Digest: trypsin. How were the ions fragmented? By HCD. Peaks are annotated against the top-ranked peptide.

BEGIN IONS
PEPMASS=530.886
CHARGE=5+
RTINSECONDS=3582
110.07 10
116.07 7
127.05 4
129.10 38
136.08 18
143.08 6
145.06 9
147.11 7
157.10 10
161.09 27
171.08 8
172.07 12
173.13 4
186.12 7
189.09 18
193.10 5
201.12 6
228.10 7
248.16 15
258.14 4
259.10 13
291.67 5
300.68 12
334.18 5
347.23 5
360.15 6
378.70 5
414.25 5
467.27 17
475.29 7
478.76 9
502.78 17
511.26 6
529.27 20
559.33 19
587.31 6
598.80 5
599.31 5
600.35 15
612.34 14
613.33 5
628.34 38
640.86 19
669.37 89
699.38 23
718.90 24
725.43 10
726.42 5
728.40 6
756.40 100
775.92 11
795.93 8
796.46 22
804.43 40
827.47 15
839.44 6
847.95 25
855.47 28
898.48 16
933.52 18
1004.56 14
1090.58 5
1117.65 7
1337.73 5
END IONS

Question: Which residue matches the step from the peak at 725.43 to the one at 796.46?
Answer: The interval measures 71.03 and matches alanine (A), residue mass 71.04.

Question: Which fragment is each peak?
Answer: 147.11 y1; 248.16 y2; 347.23 y3; 475.29 y4; 612.34 y5; 725.43 y6; 796.46 y7; 933.52 y8; 467.27 y8++; 1004.56 y9; 502.78 y9++; 1117.65 y10; 559.33 y10++; 640.86 y11++; 1337.73 y12; 669.37 y12++; 718.90 y13++; 775.92 y14++; 804.43 y15++; 847.95 y16++; 898.48 y17++; 599.31 y17+++; 529.27 b5; 628.34 b6; 699.38 b7; 756.40 b8; 378.70 b8++; 855.47 b9; 478.76 b10++; 129.10 y1-H2O; 116.07 y2-NH3++; 795.93 y15-NH3++; 839.44 y16-NH3++; 511.26 b5-H2O; 598.80 b13-H2O++; 145.06 a2; 600.35 a6; 728.40 a8; 827.47 a9; 157.10 GV internal; 161.09 TS-CO internal; 171.08 TS-H2O internal; 172.07 GN internal; 173.13 IS-CO internal; 189.09 TS internal; 201.12 IS internal; 258.14 SVA internal; 259.10 SGN internal; 334.18 GYL internal; 360.15 TSGN internal; 110.07 imm H; 136.08 imm Y

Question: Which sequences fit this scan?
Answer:
1. DGRISVAGVTSGNVGYLAHAIHQVTK - 99%

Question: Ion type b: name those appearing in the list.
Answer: b5, b6, b7, b8, b9 and b10.